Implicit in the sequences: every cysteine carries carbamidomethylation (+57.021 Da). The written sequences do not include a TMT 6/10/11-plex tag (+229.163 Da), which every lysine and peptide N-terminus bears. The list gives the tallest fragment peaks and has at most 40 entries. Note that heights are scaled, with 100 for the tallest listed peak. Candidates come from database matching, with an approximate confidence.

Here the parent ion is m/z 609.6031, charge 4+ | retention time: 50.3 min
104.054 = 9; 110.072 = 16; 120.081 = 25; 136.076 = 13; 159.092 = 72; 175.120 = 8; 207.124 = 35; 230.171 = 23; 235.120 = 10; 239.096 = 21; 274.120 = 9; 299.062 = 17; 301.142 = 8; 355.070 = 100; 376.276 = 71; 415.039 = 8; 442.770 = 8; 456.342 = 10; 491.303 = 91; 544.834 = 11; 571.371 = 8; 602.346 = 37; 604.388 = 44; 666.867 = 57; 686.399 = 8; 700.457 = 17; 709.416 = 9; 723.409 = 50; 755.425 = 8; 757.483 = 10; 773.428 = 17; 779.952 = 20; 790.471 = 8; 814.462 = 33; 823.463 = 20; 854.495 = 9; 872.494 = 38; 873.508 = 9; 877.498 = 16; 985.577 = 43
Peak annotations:
* 376.276 = y1
* 491.303 = y2
* 604.388 = y3
* 790.471 = y4
* 877.498 = y5
* 456.342 = b2
* 571.371 = b3
* 544.834 = b5++
* 602.346 = b6++
* 666.867 = b7++
* 723.409 = b8++
* 779.952 = b9++
* 823.463 = b10++
* 773.428 = y4-NH3
* 814.462 = b10-H2O++
* 274.120 = int SW
* 159.092 = immonium W
* 230.171 = intact tag
Best match: ILDKCN[Deamidated]EIISWLDK, probability 0.99
Modifications: deamidation on N6
Elemental formula: C102[13C]12H186N21[15N]3O31S
Monoisotopic mass: 2434.3750 Da
Precursor mass error: +3.4 ppm
Explained intensity: 58%
Bond coverage: 11 of 13
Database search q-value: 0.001
Measured neutral mass: 2434.383 Da
Stretches of unproven order: I1-L2, K4-C5

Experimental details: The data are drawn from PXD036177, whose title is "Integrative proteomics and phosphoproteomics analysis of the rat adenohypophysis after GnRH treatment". This sample is of Rattus norvegicus origin. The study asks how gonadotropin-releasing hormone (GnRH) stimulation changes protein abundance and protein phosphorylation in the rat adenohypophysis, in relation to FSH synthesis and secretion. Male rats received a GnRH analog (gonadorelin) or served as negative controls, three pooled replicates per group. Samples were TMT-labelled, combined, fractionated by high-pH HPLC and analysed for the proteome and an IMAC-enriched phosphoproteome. Conditions of this sample: material: adenohypophysis; multiplexed conditions: negative control and GnRH (gonadorelin) treated. Protein cleavage by trypsin. Mass spectrometer: Q Exactive HF. Fragmentation method: HCD.